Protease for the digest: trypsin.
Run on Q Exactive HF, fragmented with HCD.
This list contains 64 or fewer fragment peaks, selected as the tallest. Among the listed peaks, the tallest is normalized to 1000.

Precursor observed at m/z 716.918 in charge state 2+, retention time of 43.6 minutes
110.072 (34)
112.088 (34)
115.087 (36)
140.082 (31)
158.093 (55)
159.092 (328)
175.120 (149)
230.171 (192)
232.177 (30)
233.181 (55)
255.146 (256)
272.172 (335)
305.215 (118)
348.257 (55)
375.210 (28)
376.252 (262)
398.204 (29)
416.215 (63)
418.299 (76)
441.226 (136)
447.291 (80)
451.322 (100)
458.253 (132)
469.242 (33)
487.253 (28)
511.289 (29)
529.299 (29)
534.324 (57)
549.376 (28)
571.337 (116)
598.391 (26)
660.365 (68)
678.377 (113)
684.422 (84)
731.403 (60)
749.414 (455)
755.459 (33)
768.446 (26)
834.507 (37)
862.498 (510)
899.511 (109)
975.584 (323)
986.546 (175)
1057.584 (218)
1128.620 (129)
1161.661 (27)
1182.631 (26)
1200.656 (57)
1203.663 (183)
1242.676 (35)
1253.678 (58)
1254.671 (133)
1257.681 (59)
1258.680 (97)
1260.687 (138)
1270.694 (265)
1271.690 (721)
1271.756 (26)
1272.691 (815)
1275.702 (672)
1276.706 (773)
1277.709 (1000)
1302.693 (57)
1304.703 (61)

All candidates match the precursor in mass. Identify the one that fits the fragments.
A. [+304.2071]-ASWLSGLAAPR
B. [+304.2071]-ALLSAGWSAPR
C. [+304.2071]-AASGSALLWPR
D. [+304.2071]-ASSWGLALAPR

C = [+304.2071]-AASGSALLWPR.

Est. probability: 0.99
Peaks accounted for:
* 862.498 = b_7
* 749.414 = b_6
* 272.172 = y_2
* 159.092 = immonium W
* 975.584 = b_8
* 376.252 = b_1
* 255.146 = y_2-NH3
* 1057.584 = y_10
* 986.546 = y_9
* 175.120 = y_1
* 441.226 = y_3-NH3
* 458.253 = y_3
* 305.215 = tag ion
* 571.337 = y_4
* 678.377 = b_5
* 899.511 = y_8
* 684.422 = y_5
* 447.291 = b_2
* 660.365 = b_5-H2O
* 731.403 = b_6-H2O
* 534.324 = b_3
* 158.093 = y_1-NH3
* 348.257 = a_1
* 834.507 = a_7
* 112.088 = immonium R-NH3
* 755.459 = y_6
* 529.299 = y_10²⁺
* 1161.661 = b_9